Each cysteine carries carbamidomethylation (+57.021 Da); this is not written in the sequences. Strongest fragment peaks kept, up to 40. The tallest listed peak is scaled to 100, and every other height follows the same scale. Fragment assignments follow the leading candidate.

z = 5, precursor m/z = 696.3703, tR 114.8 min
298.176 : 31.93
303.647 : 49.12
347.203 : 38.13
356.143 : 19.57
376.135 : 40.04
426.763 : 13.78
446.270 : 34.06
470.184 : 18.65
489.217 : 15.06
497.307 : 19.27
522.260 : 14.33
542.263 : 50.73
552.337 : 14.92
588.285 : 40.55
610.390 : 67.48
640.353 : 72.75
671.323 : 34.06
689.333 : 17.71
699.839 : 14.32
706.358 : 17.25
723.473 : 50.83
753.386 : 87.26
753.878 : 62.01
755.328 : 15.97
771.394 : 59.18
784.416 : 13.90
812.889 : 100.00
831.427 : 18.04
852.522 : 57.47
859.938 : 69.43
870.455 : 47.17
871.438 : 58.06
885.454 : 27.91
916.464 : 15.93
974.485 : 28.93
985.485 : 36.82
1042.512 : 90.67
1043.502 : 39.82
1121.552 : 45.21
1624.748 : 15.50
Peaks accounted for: 347.20 (y3), 446.27 (y4), 640.35 (y6), 771.39 (y7), 870.46 (y8), 985.49 (y9), 1042.51 (y10), 699.84 (y13++), 1624.75 (y15), 812.89 (y15++), 542.26 (y15+++), 497.31 (b5), 610.39 (b6), 723.47 (b7), 852.52 (b8), 426.76 (b8++), 753.39 (y7-H2O), 298.18 (int(TVP)), 356.14 (int(PEE)), 376.14 (int(PMM[Oxidation])), 470.18 (int(PEEN)), 489.22 (int(PMM[Oxidation]L)), 552.34 (int(PVILE)), 588.29 (int(PMM[Oxidation]LV)), 689.33 (int(PMM[Oxidation]LVT))
ID: TAKPVILEPMM[Oxidation]LVTITVPEENLGDVMGHVTAR (confidence 50%) or TAKPVILEPM[Oxidation]MLVTITVPEENLGDVMGHVTAR (confidence 40%)
The fragments leave the site open.
Protein: Elongation factor G (fusA, Q8DVV4); Residues: 594-625; Organism: Streptococcus mutans

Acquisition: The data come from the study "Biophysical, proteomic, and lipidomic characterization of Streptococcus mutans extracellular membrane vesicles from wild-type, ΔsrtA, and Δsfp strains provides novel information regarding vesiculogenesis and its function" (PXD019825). Species of origin: Streptococcus mutans serotype C. Streptococcus mutans wild type and deletion mutants of sortase A and the 4'-phosphopantetheinyl transferase Sfp were compared. These runs are the proteomes of cytoplasmic membrane preparations from each strain. The design tests how the gene deletions change the membrane proteome. Recorded for this sample: material: cytoplasmic membrane; medium: Terleckyj defined medium; genotype: srtA deletion. Cleaved with trypsin. The experiment used Q Exactive HF as its mass spectrometer.